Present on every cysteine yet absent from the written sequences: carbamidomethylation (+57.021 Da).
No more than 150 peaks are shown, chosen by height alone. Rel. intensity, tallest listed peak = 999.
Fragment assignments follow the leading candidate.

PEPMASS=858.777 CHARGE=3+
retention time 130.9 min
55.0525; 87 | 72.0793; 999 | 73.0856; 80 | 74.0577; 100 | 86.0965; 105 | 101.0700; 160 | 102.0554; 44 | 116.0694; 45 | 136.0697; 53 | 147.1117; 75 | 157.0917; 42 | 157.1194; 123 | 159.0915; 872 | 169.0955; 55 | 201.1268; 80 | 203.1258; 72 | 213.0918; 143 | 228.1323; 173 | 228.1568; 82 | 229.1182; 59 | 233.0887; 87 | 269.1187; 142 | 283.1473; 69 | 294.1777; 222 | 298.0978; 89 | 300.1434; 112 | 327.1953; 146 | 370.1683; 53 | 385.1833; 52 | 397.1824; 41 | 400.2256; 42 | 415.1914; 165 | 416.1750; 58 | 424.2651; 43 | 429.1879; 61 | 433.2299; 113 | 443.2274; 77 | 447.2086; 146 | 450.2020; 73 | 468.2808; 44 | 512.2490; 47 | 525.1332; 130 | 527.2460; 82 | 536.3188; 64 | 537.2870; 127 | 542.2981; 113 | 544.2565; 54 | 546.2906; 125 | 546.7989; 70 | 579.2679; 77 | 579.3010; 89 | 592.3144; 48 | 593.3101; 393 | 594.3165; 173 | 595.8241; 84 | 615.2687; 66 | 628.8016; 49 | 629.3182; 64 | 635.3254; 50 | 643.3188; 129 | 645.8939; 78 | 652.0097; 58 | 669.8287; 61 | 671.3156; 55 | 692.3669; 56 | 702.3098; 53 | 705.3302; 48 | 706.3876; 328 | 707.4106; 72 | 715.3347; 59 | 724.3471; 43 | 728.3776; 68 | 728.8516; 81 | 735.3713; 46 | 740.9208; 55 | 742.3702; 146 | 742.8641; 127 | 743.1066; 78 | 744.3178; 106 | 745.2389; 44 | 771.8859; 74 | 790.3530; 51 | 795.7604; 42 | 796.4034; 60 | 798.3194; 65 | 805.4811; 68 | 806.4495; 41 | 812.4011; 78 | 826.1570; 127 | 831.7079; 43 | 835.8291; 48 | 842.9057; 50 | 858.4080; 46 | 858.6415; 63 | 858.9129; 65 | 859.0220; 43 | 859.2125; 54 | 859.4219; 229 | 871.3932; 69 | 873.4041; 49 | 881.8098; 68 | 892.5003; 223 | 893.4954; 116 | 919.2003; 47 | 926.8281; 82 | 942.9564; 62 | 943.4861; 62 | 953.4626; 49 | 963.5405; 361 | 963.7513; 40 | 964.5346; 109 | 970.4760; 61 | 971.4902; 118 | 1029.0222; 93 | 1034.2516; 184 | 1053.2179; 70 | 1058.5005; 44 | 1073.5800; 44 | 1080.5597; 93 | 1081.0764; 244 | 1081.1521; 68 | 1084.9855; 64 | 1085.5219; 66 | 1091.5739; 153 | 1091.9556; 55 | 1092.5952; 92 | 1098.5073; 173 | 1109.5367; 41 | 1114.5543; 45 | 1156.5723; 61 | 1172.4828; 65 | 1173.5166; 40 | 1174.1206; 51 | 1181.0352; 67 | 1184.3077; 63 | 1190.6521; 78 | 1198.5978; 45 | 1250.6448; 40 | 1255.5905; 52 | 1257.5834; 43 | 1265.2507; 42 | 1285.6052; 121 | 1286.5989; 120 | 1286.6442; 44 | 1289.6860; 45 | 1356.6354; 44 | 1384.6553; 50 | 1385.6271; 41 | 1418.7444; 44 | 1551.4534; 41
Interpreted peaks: [(72.0793, "imm(V)"), (159.0915, "imm(W)"), (593.3101, "y5"), (963.5405, "y9"), (706.3876, "y6"), (892.5003, "y8"), (294.1777, "y2"), (594.3165, "y5 13C"), (228.1323, "int(VQ)"), (415.1914, "b3"), (101.0700, "imm(Q)"), (1091.5739, "y10"), (537.2870, "y10-H2O++"), (546.2906, "y10++"), (1285.6052, "b11"), (1286.5989, "b11 13C"), (86.0965, "imm(L/I)"), (1080.5597, "y20++"), (595.8241, "y11++"), (201.1268, "a2"), (1190.6521, "y11"), (147.1117, "y1"), (1085.5219, "b9"), (1156.5723, "b10"), (229.1182, "b2"), (169.0955, "int(PA)"), (671.3156, "int(PTTEEI)"), (385.1833, "int(WPT)"), (1384.6553, "b12"), (512.2490, "b4"), (102.0554, "imm(E)"), (1073.5800, "y10-H2O"), (1418.7444, "y13"), (1257.5834, "a11"), (397.1824, "b3-H2O")]
Likeliest peptide: DIWPTTEEIAEVVQASVLPAMFK
How sure: firm, 99%
Chemical formula: C118H184N26O36S; Theoretical neutral mass: 2573.3087 Da; Matched intensity: 41%; Bond coverage: 14 of 22; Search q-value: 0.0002; Protein match: Aconitate hydratase (L484_001993, W9RLC6); Residues: 632-654; Precursor neutral mass: 2573.309 Da; Residues the ladder does not order: D1-I2, T5-I9, S16-V17, P19-M21

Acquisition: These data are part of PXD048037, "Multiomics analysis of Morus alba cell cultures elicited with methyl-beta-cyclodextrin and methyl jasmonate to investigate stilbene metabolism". Sample species: Morus alba. Digestion: trypsin. Spectra were acquired by CID fragmentation; the instrument was 6550 iFunnel Q-TOF LC/MS.